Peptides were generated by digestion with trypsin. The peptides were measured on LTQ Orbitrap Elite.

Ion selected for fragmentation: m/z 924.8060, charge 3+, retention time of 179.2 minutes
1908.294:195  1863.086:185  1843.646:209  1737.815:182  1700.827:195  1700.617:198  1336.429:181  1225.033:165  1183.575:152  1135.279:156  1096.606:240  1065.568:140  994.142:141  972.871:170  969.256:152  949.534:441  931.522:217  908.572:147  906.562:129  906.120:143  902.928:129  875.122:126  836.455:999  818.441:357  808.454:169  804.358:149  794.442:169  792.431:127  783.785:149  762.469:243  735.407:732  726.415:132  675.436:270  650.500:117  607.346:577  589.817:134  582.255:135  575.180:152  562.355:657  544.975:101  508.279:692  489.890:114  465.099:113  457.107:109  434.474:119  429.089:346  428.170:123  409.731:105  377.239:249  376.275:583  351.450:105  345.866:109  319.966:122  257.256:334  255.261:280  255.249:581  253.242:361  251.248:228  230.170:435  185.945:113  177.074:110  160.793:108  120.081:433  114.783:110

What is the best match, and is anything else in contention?
(+229.16)-FMVQTIFAPSNNSDNDSLWK(+229.16) [high, 99%]

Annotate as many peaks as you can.
376.275 (y1); 562.355 (y2); 675.436 (y3); 762.469 (y4); 377.239 (b1); 508.279 (b2); 607.346 (b3); 735.407 (b4); 836.455 (b5); 949.534 (b6); 1096.606 (b7); 818.441 (b5-H2O); 931.522 (b6-H2O); 808.454 (a5); 120.081 (Imm-F); 230.170 (cleaved tag)

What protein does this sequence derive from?
Vesicle-associated membrane protein-associated protein A (A0A3Q2FG38), residues 88 to 107 (not unique: other genes encoding it, 1).

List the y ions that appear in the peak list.
y1, y2, y3 and y4.